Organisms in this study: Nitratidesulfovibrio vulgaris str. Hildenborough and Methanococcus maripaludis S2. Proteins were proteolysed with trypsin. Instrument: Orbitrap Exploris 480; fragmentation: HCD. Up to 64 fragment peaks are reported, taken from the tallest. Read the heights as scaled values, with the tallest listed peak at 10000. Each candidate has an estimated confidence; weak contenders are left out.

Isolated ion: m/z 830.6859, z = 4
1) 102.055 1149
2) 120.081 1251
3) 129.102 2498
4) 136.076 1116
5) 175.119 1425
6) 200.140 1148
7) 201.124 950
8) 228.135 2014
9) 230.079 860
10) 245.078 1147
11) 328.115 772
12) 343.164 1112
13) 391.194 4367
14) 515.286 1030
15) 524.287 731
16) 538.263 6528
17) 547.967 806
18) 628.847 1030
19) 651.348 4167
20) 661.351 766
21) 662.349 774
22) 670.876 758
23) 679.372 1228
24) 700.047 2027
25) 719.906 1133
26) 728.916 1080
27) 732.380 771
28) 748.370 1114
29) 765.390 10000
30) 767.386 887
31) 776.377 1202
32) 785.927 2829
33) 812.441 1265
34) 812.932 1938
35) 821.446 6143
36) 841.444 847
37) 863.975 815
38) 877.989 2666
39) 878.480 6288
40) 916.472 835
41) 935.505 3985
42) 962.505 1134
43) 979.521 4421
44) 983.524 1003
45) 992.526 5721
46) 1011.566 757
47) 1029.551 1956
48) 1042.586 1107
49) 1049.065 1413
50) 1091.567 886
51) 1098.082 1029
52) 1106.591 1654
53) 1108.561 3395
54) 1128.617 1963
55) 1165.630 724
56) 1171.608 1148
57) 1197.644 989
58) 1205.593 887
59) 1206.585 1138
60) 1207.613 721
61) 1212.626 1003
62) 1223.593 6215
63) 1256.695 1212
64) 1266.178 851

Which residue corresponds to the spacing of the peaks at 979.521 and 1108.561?
The observed gap, 129.040, agrees with the residue mass of glutamate (E), 129.043.

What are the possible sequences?
SSEQKDKLIVQTVNALDNLDETLNLFSER (very strong, 99%)

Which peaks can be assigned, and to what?
102.055 immonium E | 120.081 immonium F | 175.119 y1 | 200.140 internal VQ-CO | 201.124 internal TV | 228.135 internal VQ | 230.079 internal DN | 245.078 internal DE | 343.164 internal LDN | 391.194 y3 | 515.286 b9++ | 524.287 b14+++ | 538.263 y4 | 547.967 b15+++ | 628.847 b11++ | 651.348 y5 | 679.372 b12++ | 719.906 b13-H2O++ | 748.370 y6-NH3 | 765.390 y6 | 785.927 b14++ | 812.441 b15-H2O++ | 812.932 b15-NH3++ | 821.446 b15++ | 877.989 b16++ | 878.480 y7 | 916.472 b8 | 935.505 b17++ | 962.505 y8-NH3 | 979.521 y8 | 983.524 b18-H2O++ | 992.526 b18++ | 1029.551 b9 | 1049.065 b19++ | 1108.561 y9 | 1128.617 b10 | 1205.593 y10-H2O | 1212.626 b22-H2O++ | 1223.593 y10 | 1256.695 b11

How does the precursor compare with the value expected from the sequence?
Computed m/z 830.6809, giving +6.1 ppm error.

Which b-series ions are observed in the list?
b8, b9, b10, b11, b12, b14, b15, b16, b17, b18 and b19.